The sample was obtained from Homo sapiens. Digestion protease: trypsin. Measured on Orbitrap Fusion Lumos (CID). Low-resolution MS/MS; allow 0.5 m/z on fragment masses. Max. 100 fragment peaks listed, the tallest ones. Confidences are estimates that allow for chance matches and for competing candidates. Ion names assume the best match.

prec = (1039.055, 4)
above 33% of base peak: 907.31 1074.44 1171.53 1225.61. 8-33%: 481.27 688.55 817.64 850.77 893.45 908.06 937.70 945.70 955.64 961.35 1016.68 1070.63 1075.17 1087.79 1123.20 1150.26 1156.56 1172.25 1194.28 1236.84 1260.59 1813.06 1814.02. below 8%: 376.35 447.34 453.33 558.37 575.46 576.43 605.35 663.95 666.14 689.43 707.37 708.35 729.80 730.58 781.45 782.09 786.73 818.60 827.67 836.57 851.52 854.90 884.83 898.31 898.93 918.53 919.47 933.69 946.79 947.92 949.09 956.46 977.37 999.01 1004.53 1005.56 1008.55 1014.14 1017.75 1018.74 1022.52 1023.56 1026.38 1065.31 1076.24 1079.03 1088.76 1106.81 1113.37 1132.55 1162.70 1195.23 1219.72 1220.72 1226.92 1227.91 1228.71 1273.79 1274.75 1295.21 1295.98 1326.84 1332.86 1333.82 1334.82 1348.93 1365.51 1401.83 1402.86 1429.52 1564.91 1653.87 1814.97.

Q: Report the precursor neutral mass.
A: Neutral mass = 4 × (m/z − 1.00728) = 4152.191 Da.

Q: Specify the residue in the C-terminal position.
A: Lysine (K)

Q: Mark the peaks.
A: y1 376.35, y2 447.34, y3 575.46, y4 688.55, y5 817.64, y6 945.70, y7 1016.68, y8 1087.79, y9 1273.79, y11 1401.83, y12 1564.91, y18^2+ 1074.44, y20^2+ 1171.53, b4 481.27, b6 707.37, b13^2+ 850.77, b14 1813.06, b14^2+ 907.31, b15^2+ 955.64, b21^2+ 1226.92, y10-H2O 1326.84, a4 453.33, b28^3+ or y8-NH3 1070.63, y3 iso1 576.43, b6 iso1 708.35, y5 iso1 818.60, y6 iso1 946.79, y7 iso1 1017.75, y8 iso1 1088.76, y11 iso1 1402.86

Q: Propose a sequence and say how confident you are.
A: (+42.01)-ATEHPEPPK(+229.16)AELQLPPPPPPGHYGAWAAQELQAK(+229.16), 0.99

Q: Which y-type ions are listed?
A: y1, y2, y3, y4, y5, y6, y7, y8, y9, y11, y12, y18 and y20.

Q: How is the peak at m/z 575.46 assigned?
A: That's y3 at m/z 575.46, in other words the last 3 residues (QAK), charge 1+.